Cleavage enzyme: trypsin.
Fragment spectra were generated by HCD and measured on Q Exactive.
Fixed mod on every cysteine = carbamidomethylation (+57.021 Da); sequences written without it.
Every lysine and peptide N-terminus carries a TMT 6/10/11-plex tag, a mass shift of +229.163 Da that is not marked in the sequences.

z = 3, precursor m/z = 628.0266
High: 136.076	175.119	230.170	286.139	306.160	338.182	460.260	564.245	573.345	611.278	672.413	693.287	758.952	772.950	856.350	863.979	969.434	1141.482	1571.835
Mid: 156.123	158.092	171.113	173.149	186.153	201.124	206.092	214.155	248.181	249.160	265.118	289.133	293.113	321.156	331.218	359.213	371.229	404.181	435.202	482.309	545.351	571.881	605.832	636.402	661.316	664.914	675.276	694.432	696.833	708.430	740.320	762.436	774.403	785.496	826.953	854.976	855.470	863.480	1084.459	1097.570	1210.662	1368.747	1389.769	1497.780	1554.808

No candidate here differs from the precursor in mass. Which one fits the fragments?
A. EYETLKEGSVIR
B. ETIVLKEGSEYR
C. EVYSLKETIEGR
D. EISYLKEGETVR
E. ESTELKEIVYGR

ETIVLKEGSEYR, choice B. Ion matches (b and y): 3 for A, 18 for B, 3 for C, 3 for D and 3 for E.

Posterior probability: 99%
Assignments: 175.119 y1, 338.182 y2, 611.278 y5, 740.320 y6, 1097.570 y7, 1210.662 y8, 605.832 y8++, 762.436 y11++, 359.213 b1, 460.260 b2, 573.345 b3, 672.413 b4, 785.496 b5, 571.881 b6++, 636.402 b7++, 664.914 b8++, 708.430 b9++, 772.950 b10++, 158.092 y1-NH3, 321.156 y2-NH3, 331.218 a1, 545.351 a3, 136.076 imm. Y, 230.170 whole tag